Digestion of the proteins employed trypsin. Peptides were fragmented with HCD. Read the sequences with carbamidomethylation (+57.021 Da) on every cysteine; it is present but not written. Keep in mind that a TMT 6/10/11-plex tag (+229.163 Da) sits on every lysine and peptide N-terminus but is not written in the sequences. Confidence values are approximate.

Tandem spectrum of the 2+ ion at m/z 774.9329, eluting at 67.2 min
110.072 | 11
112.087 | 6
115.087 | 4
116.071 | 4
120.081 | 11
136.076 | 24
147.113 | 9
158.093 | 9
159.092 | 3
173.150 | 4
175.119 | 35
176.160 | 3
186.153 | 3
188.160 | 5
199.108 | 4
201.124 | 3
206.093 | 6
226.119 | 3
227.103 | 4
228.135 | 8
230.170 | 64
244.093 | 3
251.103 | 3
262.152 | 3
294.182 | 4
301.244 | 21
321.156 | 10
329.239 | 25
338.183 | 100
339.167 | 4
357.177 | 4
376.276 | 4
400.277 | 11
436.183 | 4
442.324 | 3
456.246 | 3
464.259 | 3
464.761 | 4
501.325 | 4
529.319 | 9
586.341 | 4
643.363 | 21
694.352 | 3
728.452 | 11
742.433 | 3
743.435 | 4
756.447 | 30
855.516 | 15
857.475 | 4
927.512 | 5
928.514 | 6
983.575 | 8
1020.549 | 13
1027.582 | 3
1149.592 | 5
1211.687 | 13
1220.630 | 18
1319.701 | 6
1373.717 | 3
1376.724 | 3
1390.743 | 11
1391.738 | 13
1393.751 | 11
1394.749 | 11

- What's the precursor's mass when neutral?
  1547.851 Da, from (m/z − 1.00728) × 2.

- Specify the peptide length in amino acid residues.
  Number of residues: 12.

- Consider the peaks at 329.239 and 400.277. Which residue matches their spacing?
  The distance between the peaks is 71.038, which fits the residue mass of alanine (A), 71.037.

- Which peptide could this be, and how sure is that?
  VAEGGLVQLDYR (prob. 99%)

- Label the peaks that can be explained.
  imm. R-NH3 at 112.087; imm. Y at 136.076; y1-NH3+ at 158.093; y1+ at 175.119; int. VQ at 228.135; tag ion at 230.170; int. EGG at 244.093; a1+ at 301.244; y2-NH3+ at 321.156; b1+ at 329.239; y2+ at 338.183; int. QLD at 357.177; b2+ at 400.277; y3-NH3+ at 436.183; int. VQLD at 456.246; a3+ at 501.325; b3+ at 529.319; b4+ at 586.341; b5+ at 643.363; y5+ at 694.352; a6+ at 728.452; b6+ at 756.447; b7+ at 855.516; b8+ at 983.575; y9+ at 1020.549; y10+ at 1149.592; b10+ at 1211.687; y11+ at 1220.630

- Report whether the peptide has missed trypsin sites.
  Zero missed sites.

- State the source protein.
  ER membrane protein complex subunit 1 (EMC1, Q9VHY6), residues 535 to 546; the same sequence is also encoded elsewhere (other genes: 1).

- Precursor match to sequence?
  The theoretical value, m/z 774.9328, yields a relative error of +0.1 ppm.